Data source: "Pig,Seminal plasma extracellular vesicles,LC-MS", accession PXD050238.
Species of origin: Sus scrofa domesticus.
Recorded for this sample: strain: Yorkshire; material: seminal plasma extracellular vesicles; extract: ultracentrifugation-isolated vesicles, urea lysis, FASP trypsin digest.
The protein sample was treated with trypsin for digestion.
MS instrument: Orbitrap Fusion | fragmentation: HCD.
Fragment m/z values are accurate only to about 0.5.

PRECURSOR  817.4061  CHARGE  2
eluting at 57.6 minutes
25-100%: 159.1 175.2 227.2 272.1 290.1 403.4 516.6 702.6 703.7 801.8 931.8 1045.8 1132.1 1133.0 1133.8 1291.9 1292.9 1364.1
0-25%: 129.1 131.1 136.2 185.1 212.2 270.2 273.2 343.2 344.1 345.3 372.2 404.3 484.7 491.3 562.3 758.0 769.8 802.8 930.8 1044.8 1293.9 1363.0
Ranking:
1. SALAC(+57.02)SNEVWLLN(+0.98)R, probability 99%
Modified residues: carbamidomethylation on C5 and deamidation on N13
Formula: C70H112N20O23S
Precursor error: +2.8 ppm
Intensity explained: 50%
Bonds covered: 11 of 13
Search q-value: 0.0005
Precursor neutral mass: 1632.798 Da
Stretches of unproven order: S1-L3
Peaks accounted for: a2 (131.1) | y1 (175.2) | y2 (290.1) | b4 (343.2) | y3 (403.4) | y4 (516.6) | a6 (562.3) | y5 (702.6) | y5 13C (703.7) | y6 (801.8) | y6 13C (802.8) | y7 (930.8) | y8 (1044.8) | y9 (1132.1) | y9 13C (1133.0) | y10 (1291.9) | y11 (1363.0)